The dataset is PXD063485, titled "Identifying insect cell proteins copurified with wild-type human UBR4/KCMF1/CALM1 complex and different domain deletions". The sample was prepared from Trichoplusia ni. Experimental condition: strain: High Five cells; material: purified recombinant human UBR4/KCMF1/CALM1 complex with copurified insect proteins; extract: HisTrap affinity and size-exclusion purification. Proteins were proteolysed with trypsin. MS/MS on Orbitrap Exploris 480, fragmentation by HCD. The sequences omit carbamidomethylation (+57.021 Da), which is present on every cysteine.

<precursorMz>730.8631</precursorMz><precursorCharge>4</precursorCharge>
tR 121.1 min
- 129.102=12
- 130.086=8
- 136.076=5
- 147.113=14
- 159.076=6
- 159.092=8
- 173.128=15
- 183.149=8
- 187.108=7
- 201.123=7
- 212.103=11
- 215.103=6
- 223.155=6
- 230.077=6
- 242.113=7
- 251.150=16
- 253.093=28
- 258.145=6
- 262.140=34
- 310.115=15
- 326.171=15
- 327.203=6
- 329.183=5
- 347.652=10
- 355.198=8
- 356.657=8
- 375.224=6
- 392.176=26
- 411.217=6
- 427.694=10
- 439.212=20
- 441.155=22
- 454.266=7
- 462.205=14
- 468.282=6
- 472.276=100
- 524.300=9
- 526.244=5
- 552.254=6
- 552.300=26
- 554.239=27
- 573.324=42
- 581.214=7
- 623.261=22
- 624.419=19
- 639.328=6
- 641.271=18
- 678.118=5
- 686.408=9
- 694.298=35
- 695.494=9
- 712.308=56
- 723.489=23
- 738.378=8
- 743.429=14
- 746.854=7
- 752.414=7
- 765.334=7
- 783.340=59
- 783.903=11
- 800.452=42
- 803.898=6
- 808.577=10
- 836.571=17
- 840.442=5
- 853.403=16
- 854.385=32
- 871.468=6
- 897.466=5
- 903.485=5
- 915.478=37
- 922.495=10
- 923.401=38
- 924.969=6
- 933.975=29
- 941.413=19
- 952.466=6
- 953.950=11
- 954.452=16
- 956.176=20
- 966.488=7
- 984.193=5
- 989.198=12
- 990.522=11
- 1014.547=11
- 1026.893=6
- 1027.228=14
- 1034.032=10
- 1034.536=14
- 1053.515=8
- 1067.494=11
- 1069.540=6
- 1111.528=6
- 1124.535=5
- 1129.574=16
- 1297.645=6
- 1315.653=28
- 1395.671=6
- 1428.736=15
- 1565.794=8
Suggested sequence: DHGMLSAAASLGMIHLWDVDGGLTPIDK
Estimated probability: 99%
Mods: none; Molecular formula: C128H202N34O40S2; Bond coverage: 25 of 27; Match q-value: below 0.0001; Protein's organism: Trichoplusia ni
Peak assignments: 129.102 -> y1-H2O | 130.086 -> y1-NH3 | 147.113 -> y1 | 159.076 -> internal SA | 159.092 -> immonium W | 173.128 -> internal LS-CO | 187.108 -> internal DV-CO | 201.123 -> internal LS | 215.103 -> internal DV | 223.155 -> internal IH-CO | 230.077 -> internal DGG | 251.150 -> internal IH | 253.093 -> b2 | 258.145 -> internal SLG | 262.140 -> y2 | 310.115 -> b3 | 326.171 -> internal PID | 329.183 -> internal ASLG | 347.652 -> b7-H2O^2+ | 356.657 -> b7^2+ | 375.224 -> y3 | 392.176 -> b8^2+ | 427.694 -> b9^2+ | 439.212 -> internal HGML | 441.155 -> b4 | 454.266 -> y4-H2O | 462.205 -> b10-H2O^2+ | 472.276 -> y4 | 526.244 -> a5 | 552.254 -> internal HLWD | 554.239 -> b5 | 573.324 -> y5 | 623.261 -> b6-H2O | 641.271 -> b6 | 686.408 -> y6 | 694.298 -> b7-H2O | 712.308 -> b7 | 743.429 -> y7 | 746.854 -> b15^2+ | 765.334 -> b8-H2O | 783.340 -> b8 | 800.452 -> y8 | 854.385 -> b9 | 897.466 -> y9-H2O | 915.478 -> y9 | 923.401 -> b10-H2O | 924.969 -> y17-H2O^2+ | 933.975 -> y17^2+ | 941.413 -> b10 | 953.950 -> b18^2+ | 954.452 -> b18^2+ isotope | 990.522 -> y18^2+ | 1014.547 -> y10 | 1034.032 -> y19^2+ | 1034.536 -> y19^2+ isotope | 1111.528 -> b12 | 1129.574 -> y11 | 1297.645 -> y12-H2O | 1315.653 -> y12 | 1428.736 -> y13 | 1565.794 -> y14